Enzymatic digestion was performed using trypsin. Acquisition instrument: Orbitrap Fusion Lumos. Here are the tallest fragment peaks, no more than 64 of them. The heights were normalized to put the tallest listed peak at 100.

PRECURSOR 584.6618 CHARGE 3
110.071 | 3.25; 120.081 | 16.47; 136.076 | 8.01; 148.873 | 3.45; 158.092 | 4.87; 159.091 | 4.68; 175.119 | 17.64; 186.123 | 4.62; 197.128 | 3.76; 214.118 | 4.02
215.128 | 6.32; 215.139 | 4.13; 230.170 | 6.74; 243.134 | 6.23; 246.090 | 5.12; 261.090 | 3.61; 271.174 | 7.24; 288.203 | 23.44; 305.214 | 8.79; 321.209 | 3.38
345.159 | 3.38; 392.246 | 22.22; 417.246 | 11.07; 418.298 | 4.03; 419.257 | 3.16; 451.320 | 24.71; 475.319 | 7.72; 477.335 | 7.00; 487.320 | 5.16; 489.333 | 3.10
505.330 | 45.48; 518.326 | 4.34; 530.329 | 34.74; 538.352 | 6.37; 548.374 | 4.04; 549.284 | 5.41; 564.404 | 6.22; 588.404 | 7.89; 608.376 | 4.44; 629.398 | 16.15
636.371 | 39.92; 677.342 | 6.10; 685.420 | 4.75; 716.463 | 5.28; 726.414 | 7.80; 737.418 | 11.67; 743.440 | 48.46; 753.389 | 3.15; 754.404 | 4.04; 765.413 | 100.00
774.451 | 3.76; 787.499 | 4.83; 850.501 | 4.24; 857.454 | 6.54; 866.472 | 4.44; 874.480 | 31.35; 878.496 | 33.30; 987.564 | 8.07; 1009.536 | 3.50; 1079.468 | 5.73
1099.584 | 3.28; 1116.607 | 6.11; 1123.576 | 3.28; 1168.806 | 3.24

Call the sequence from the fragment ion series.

A neutral mass of 1750.964 Da follows from the precursor at m/z 584.6618 with charge 3+.

In the y series, reading runs from the C-terminus and begins at water plus a proton (19.018):
y1 175.119: +156.101 = R
y2 288.203: +113.084 = L/I
y3 417.246: +129.043 = E
y4 530.329: +113.083 = L/I
y5 629.398: +99.069 = V
y6 743.440: +114.042 = N
y7 874.480: +131.040 = M
y8 987.564: +113.084 = L/I
y9 1116.607: +129.043 = E
The whole peptide (MH+) lies 635.36 above the last y ion, matching unidentified residues

b-ion series, N-terminus onward, starting at 1.007 (a proton):
b1 392.246: +391.239 = S with the terminal +304.21
b2 505.330: +113.084 = L/I
b3 636.371: +131.041 = M
b4 765.413: +129.042 = E
b5 878.496: +113.083 = L/I
b6 1009.536: +131.040 = M
b7 1123.576: +114.040 = N

The matched peptide is (+304.21)-SIMELMNVLELR, calculated mass 1750.965 Da. The mass differences alone cannot distinguish L from I.

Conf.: near certain
Interpreted peaks:
765.413  b4
743.440  y6
505.330  b2
636.371  b3
530.329  y4
878.496  b5
874.480  y7
288.203  y2
392.246  b1
175.119  y1
629.398  y5
737.418  a4
417.246  y3
305.214  whole tag
987.564  y8
726.414  y6-NH3
271.174  y2-NH3
477.335  a2
857.454  y7-NH3
243.134  int. EL
1116.607  y9
487.320  b2-H2O
246.090  int. MN
158.092  y1-NH3
186.123  int. NV-CO
608.376  a3
850.501  a5
215.139  int. EL-CO
214.118  int. NV
261.090  int. ME
1009.536  b6
345.159  int. MNV
1123.576  b7
1099.584  y9-NH3